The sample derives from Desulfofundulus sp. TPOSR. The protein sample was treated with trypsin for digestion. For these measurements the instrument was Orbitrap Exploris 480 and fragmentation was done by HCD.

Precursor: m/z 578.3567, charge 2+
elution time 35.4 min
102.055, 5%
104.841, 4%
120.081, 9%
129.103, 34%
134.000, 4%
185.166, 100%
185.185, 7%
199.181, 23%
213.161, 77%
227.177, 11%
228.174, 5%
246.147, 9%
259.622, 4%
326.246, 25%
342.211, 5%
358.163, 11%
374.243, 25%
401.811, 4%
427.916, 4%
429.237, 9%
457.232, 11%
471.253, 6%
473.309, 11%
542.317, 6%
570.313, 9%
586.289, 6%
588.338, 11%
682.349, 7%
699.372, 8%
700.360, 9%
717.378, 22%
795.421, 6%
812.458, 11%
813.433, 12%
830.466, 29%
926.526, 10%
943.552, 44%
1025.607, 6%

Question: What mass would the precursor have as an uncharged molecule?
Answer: 1154.699 Da; that is (m/z − 1.00728) times 2.

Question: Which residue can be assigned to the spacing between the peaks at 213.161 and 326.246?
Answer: The distance between the peaks is 113.085, which fits the residue mass of leucine or isoleucine (L/I), 113.084.

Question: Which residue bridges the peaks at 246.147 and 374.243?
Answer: The residue mass of lysine (K) is 128.095, which matches the gap of 128.096.

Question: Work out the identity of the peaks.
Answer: y2 +NL at 246.15 | y3 +K at 374.24 | y4 +V at 473.31 | y5 +D at 588.34 | y6 +E at 717.38 | y7 +L at 830.47 | y8 +L at 943.55 | b2 +VI at 213.16 | b3 +L at 326.25 | y6-H2O at 699.37 | y6-NH3 at 700.36 | y7-H2O at 812.46 | y7-NH3 at 813.43 | y8-NH3 at 926.53 | a2 at 185.17 | int. IL-CO at 199.18 | int. IL at 227.18 | int. VK at 228.17 | int. LED at 358.16 | int. LEDV at 457.23 | immonium E at 102.06

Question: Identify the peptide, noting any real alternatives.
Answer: VILLEDVKNL, probability 99%